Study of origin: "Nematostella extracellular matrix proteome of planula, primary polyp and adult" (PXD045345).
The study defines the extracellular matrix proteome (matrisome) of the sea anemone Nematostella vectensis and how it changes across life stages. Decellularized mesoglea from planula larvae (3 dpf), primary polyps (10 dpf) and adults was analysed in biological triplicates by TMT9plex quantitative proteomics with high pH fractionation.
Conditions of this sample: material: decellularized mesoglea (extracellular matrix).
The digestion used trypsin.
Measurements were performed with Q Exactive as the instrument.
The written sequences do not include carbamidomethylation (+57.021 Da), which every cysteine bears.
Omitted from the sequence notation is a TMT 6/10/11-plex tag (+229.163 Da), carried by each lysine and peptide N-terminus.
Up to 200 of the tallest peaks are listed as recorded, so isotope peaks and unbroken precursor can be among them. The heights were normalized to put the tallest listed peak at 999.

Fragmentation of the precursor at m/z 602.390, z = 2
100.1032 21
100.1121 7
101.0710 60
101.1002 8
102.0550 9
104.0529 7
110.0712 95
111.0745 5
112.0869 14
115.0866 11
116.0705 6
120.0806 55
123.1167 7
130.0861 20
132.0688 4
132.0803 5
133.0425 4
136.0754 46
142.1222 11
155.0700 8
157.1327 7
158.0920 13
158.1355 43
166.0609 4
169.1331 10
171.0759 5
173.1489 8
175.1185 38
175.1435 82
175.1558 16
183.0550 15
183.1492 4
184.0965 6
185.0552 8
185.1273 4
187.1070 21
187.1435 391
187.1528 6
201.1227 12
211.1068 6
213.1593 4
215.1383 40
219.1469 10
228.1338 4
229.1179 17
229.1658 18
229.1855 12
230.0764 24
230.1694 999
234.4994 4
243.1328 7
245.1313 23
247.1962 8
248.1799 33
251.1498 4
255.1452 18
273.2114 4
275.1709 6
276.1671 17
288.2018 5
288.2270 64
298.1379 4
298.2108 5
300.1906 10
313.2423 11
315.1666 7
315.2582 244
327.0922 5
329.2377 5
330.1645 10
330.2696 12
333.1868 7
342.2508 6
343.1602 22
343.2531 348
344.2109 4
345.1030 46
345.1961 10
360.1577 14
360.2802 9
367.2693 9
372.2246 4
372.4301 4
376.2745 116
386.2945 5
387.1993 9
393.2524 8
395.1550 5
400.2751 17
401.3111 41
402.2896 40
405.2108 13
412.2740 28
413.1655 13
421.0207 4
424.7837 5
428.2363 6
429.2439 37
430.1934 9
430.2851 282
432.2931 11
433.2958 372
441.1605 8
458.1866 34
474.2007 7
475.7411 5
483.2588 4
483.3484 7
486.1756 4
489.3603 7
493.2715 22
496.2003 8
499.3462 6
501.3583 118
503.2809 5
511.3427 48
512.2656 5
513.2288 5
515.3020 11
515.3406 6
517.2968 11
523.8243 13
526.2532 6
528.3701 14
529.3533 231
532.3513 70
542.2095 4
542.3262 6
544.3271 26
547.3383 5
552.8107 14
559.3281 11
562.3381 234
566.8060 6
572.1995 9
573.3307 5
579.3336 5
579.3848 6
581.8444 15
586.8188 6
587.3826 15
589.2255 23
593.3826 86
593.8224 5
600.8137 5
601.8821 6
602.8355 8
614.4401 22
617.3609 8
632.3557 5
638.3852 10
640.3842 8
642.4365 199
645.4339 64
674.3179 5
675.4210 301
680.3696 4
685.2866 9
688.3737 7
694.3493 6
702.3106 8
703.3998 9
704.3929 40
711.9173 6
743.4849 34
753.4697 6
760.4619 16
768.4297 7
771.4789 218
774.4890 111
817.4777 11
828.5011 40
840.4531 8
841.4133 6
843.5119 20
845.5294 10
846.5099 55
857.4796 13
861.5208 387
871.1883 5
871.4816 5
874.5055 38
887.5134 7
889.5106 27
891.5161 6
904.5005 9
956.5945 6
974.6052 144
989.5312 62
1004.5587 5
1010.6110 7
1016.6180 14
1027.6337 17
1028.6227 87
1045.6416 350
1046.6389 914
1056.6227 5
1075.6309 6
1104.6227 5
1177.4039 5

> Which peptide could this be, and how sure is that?
LSVLEGK (confidence 0.99)

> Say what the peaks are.
102.0550 is imm E; 187.1070 is internal-SV; 213.1593 is internal-VL; 215.1383 is internal-LE-28; 230.1694 is tag ion; 243.1328 is internal-LE; 300.1906 is internal-SVL; 315.2582 is a1; 343.2531 is b1; 376.2745 is y1; 402.2896 is a2; 412.2740 is b2-18; 430.2851 is b2; 433.2958 is y2; 501.3583 is a3; 511.3427 is b3-18; 529.3533 is b3; 544.3271 is y3-18; 562.3381 is y3; 593.3826 is prec-18^2; 614.4401 is a4; 642.4365 is b4; 675.4210 is y4; 743.4849 is a5; 753.4697 is b5-18; 771.4789 is b5; 774.4890 is y5; 828.5011 is b6; 843.5119 is y6-18; 861.5208 is y6

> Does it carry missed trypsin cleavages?
No missed cleavages.